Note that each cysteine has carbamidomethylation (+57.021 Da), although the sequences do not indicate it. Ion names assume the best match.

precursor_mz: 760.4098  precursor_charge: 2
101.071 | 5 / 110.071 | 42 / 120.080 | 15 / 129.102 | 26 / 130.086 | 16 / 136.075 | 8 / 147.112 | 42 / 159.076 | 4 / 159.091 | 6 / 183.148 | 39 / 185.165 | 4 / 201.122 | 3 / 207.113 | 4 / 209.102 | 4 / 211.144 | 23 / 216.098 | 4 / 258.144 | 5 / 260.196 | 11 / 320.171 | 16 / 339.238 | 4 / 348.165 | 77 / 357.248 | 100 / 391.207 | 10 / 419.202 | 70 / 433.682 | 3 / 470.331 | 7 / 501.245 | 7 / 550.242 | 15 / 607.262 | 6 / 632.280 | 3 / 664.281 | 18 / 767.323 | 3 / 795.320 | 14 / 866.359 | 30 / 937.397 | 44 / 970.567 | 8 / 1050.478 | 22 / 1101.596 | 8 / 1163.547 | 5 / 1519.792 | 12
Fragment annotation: y1 (147.112), y2 (260.196), y3 (357.248), y4 (470.331), y10 (970.567), b3 (348.165), b4 (419.202), b5 (550.242), b6 (607.262), b7 (664.281), b8 (795.320), b9 (866.359), b9²⁺ (433.682), b10 (937.397), b11 (1050.478), y1-H2O (129.102), y1-NH3 (130.086), y3-H2O (339.238), a3 (320.171), a4 (391.207), a8 (767.323), int IP-CO (183.148), int HA (209.102), int IP (211.144), imm(Q) (101.071), imm(H) (110.071)
Proposed peptide: (-17.03)-QVHAMGGMAALIPIK - firm
Modified residues: cyclisation to pyroglutamate on the N-terminus
Cleavages seen: 12 of 14
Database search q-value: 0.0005
From protein: Malate synthase (DASC09_033180, A0AAV5QMI8)
Measured neutral mass: 1518.805 Da

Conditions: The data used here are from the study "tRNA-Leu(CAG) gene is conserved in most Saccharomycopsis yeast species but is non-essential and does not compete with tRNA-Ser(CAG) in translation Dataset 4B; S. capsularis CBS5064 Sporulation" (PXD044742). Sample species: Saccharomycopsis capsularis. Conditions of this sample: strain: CBS 5064; material: cells; treatment: sporulation conditions; medium: YM agar; time: 24 days at 25 °C. The proteins were cleaved with trypsin. Spectra from Q Exactive. Processing: isotope clusters collapsed and converted to charge 1; other peaks left as measured.